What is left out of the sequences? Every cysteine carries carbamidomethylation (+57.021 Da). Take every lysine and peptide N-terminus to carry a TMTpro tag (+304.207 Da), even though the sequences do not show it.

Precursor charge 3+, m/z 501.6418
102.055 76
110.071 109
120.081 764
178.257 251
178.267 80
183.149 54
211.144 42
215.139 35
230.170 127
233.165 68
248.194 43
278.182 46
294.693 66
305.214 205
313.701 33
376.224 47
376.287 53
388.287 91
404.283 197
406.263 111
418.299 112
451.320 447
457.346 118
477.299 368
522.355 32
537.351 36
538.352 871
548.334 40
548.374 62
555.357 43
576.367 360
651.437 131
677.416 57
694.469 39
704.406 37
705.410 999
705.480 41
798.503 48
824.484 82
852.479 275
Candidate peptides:
  TAVEFLSK	99%
Modified residues: only the fixed ones | Formula: C57[13C]14H117N11[15N]4O19 | Theoretical neutral mass: 1501.9001 Da | Precursor error: +2.3 ppm | Cleavages seen: 7 of 7 | Protein: ATP-dependent RNA helicase DHX30 (Dhx30, Q99PU8) | Protein's organism: Mus musculus | Observed mass: 1501.904 Da | Order not shown by the fragments: none
Peak annotations: {"102.06": "immonium E", "120.08": "immonium F", "305.21": "intact tag", "406.26": "b1", "451.32": "y1", "477.30": "b2", "538.35": "y2", "548.37": "a3", "576.37": "b3", "651.44": "y3", "677.42": "a4", "705.41": "b4", "798.50": "y4", "824.48": "a5", "852.48": "b5"}

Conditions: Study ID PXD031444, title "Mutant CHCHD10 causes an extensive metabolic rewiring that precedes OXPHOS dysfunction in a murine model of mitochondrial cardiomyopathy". The sample was obtained from Mus musculus. Digestion was done with trypsin. For these measurements the instrument was Orbitrap Fusion Lumos and fragmentation was done by HCD.